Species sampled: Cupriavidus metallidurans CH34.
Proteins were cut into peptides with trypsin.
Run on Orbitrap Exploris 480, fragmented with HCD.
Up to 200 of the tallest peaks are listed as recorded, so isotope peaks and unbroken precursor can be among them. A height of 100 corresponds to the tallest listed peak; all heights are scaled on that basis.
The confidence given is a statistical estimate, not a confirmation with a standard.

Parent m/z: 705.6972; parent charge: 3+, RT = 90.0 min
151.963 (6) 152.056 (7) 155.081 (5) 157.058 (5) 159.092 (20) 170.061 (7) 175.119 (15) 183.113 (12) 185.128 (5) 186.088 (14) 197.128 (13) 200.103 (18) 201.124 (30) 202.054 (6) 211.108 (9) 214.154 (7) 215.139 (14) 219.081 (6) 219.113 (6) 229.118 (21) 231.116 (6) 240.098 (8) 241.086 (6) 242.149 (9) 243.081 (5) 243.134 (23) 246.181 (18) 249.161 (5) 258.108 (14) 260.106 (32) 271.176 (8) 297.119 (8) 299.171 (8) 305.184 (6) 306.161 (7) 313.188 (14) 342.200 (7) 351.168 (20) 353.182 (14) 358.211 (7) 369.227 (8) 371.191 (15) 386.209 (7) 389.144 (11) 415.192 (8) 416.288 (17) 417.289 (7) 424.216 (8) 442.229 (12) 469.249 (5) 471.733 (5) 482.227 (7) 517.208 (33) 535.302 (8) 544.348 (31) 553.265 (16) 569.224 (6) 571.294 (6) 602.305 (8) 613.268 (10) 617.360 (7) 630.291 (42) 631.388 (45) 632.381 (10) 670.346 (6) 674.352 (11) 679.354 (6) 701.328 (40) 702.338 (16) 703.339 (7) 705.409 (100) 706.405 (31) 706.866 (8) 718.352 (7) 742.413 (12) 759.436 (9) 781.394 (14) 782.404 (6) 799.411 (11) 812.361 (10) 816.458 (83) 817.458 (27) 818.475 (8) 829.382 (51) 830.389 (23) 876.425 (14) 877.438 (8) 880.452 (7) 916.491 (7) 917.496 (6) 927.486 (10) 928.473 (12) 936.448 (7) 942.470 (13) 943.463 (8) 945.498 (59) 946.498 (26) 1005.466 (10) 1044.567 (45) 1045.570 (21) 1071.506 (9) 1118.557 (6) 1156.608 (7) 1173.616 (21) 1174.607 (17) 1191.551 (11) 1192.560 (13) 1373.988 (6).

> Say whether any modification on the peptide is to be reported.
No modifications to list.

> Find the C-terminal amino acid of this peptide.
K, that is, lysine.

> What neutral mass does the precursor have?
2114.070 Da, where the mass equals 3 times (m/z − 1.00728).

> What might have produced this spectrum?
1) MQEQLAQIEVEGQSGAGLVK	near certain

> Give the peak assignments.
185.13 (internal LA), 186.09 (internal GQ), 200.10 (internal AQ), 201.12 (internal EV-28), 211.11 (internal EV-18), 214.15 (internal QL-28), 215.14 (internal IE-28), 229.12 (internal EV), 240.10 (internal QE-18), 242.15 (internal QL), 243.08 (b2-17), 243.13 (internal IE), 246.18 (y2), 258.11 (internal QE), 260.11 (b2), 299.17 (internal GAGL), 313.19 (internal QLA), 342.20 (internal IEV), 353.18 (internal EQL-18), 371.19 (internal EQL), 389.14 (b3), 416.29 (y4), 417.29 (y4 isotope), 442.23 (internal EQLA), 517.21 (b4), 544.35 (y6), 613.27 (b5-17), 630.29 (b5), 701.33 (b6), 742.41 (y8-17), 759.44 (y8), 812.36 (b7-17), 816.46 (y9), 817.46 (y9 isotope), 829.38 (b7), 830.39 (b7 isotope), 927.49 (y10-18), 928.47 (y10-17), 942.47 (b8), 945.50 (y10), 946.50 (y10 isotope), 1044.57 (y11), 1045.57 (y11 isotope), 1071.51 (b9), 1173.62 (y12)

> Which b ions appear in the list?
b2, b3, b4, b5, b6, b7, b8 and b9.

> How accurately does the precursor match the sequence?
The m/z calculates to 705.6965, so the error is +0.9 ppm.